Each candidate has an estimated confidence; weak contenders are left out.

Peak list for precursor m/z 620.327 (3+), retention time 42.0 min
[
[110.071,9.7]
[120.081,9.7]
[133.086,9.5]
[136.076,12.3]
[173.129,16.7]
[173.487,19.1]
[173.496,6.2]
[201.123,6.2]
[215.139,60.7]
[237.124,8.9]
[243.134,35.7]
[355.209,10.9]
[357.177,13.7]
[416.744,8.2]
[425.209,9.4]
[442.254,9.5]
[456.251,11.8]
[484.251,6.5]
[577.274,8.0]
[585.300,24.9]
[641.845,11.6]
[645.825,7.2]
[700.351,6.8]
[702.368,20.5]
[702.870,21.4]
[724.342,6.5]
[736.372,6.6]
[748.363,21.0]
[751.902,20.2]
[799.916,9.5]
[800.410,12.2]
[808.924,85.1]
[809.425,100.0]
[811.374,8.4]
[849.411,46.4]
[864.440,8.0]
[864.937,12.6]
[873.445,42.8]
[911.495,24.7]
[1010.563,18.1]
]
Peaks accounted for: immonium H = 110.071, immonium Y = 136.076, y2-NH3 = 201.123, a2 = 215.139, b2 = 243.134, y3 = 355.209, b3 = 357.177, y7 2+ = 425.209, b4 = 456.251, y4 = 484.251, y5 = 585.300, y11 2+ = 645.825, y12 2+ = 702.368, y12 2+ isotope = 702.870, y6 = 748.363, y13 2+ = 751.902, y14-H2O 2+ = 799.916, y14-NH3 2+ = 800.410, y14 2+ = 808.924, y14 2+ isotope = 809.425, y7 = 849.411, y15-H2O 2+ = 864.440, y15-NH3 2+ = 864.937, y15 2+ = 873.445, b8 = 911.495, b9 = 1010.563
Rank 1: LENVIRDAVTYTEHAK
Certainty: 99%
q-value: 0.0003 | Precursor neutral mass: 1857.959 Da | Cleavage: one end was not made by the enzyme | Order not shown by the fragments: R6-A8, H14-K16

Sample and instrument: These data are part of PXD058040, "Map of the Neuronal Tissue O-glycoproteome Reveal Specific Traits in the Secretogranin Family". Sample source (organism): Homo sapiens. Experimental condition: strain: SH-SY5Y; material: conditioned culture medium (secretome); genotype: wild type; medium: serum-free RPMI. The sample was digested using trypsin. MS instrument: Orbitrap Fusion | fragmentation: HCD.